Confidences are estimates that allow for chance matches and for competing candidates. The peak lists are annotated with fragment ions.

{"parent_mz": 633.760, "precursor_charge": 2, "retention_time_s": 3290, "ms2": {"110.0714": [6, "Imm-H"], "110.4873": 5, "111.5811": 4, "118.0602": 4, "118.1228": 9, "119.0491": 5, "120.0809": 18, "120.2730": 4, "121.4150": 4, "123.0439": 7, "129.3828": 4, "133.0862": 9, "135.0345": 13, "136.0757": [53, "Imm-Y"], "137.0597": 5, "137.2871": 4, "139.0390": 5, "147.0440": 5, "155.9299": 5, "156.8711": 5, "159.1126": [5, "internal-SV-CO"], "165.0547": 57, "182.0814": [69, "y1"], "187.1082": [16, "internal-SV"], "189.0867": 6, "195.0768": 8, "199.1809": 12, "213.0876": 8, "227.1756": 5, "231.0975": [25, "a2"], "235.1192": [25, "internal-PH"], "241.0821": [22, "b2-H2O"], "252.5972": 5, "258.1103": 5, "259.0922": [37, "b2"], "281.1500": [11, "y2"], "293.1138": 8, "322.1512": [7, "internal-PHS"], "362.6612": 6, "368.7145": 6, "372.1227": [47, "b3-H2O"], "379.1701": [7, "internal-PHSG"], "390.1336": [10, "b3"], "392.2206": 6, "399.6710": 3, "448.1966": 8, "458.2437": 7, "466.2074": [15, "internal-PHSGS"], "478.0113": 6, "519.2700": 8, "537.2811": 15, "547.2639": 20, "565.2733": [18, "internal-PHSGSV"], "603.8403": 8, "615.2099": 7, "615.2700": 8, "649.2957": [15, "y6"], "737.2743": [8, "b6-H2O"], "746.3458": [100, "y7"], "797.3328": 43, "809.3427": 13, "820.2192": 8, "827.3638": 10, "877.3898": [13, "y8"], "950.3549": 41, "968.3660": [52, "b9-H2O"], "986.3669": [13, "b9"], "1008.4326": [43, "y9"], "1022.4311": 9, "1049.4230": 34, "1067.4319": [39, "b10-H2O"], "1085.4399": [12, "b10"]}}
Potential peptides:
1. EEMMPHSGSVY (0.99)
Formula: C53H79N13O19S2; Monoisotopic mass: 1265.5057 Da; Backbone bonds with an ion: 6 of 10; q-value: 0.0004; Order not shown by the fragments: H6-S9

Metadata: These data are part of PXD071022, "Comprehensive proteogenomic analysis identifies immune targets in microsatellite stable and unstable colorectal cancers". The material is from Homo sapiens. Sample details: material: primary tumor tissue (rectum); clinical group: rectum adenocarcinoma; extract: HLA class I peptides (W6/32 immunoprecipitation). Note that the peptides were measured with no protease digestion. Instrument: Orbitrap Ascend.